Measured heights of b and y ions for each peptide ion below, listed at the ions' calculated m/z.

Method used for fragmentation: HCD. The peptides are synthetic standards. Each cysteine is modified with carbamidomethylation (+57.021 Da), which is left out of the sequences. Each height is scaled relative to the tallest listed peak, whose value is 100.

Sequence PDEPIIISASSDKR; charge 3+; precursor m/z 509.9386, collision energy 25
152.111 | 16 [y2++] / 175.119 | 9 [y1] / 213.087 | 36 [b2] / 253.140 | 2 [y4++] / 296.656 | 11 [y5++]
303.214 | 45 [y2] / 332.175 | 14 [y6++] / 342.130 | 45 [b3] / 375.691 | 47 [y7++] / 418.241 | 3 [y3]
432.233 | 40 [y8++] / 439.182 | 7 [b4] / 488.775 | 16 [y9++] / 505.273 | 21 [y4] / 545.317 | 5 [y10++]
552.266 | 65 [b5] / 592.305 | 56 [y5] / 593.843 | 92 [y11++] / 658.364 | 40 [y12++] / 663.342 | 37 [y6]
665.350 | 100 [b6] / 677.348 | 3 [b13++] / 715.878 | 78 [y13++] / 750.374 | 91 [y7] / 778.435 | 20 [b7]
863.458 | 30 [y8] / 865.467 | 6 [b8] / 976.542 | 6 [y9] / 1225.595 | 3 [b12]

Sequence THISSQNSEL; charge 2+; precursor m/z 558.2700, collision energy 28
132.102 | 68 [y1] / 239.114 | 56 [b2] / 261.145 | 20 [y2] / 327.664 | 7 [b6++] / 348.177 | 10 [y3]
352.198 | 52 [b3] / 384.685 | 35 [b7++] / 428.201 | 60 [b8++] / 439.230 | 29 [b4] / 462.219 | 5 [y4]
526.262 | 18 [b5] / 654.321 | 73 [b6] / 768.363 | 100 [b7] / 855.396 | 75 [b8] / 984.438 | 82 [b9]

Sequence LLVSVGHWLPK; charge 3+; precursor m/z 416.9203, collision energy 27
147.113 | 17 [y1] / 227.175 | 51 [b2] / 244.166 | 100 [y2] / 340.698 | 7 [y5++] / 357.250 | 11 [y3]
369.208 | 22 [y6++] / 418.742 | 29 [y7++] / 462.259 | 79 [y8++] / 503.298 | 7 [b9++] / 511.793 | 91 [y9++]
543.329 | 11 [y4] / 568.335 | 18 [y10++] / 737.409 | 42 [y6] / 836.478 | 18 [y7] / 892.504 | 9 [b8]
923.510 | 40 [y8]

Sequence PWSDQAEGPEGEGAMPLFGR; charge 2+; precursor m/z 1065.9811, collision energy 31
175.119 | 17 [y1] / 232.140 | 26 [y2] / 284.139 | 77 [b2] / 371.171 | 23 [b3] / 379.209 | 20 [y3]
486.198 | 50 [b4] / 492.293 | 5 [y4] / 589.346 | 98 [y5] / 614.257 | 20 [b5] / 685.294 | 22 [b6]
720.386 | 28 [y6] / 791.423 | 5 [y7] / 814.337 | 21 [b7] / 848.445 | 52 [y8] / 871.358 | 6 [b8]
1034.509 | 56 [y10] / 1163.551 | 7 [y11] / 1260.604 | 47 [y12] / 1283.517 | 4 [b12] / 1317.626 | 100 [y13]
1446.668 | 44 [y14] / 1517.705 | 29 [y15] / 1645.764 | 6 [y16] / 1760.791 | 4 [y17] / 1847.823 | 6 [y18]

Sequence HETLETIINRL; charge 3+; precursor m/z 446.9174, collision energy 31
132.102 | 25 [y1] / 267.109 | 14 [b2] / 402.246 | 64 [y3] / 481.241 | 24 [b4] / 515.330 | 100 [y4]
610.283 | 21 [b5] / 628.414 | 30 [y5] / 711.331 | 22 [b6]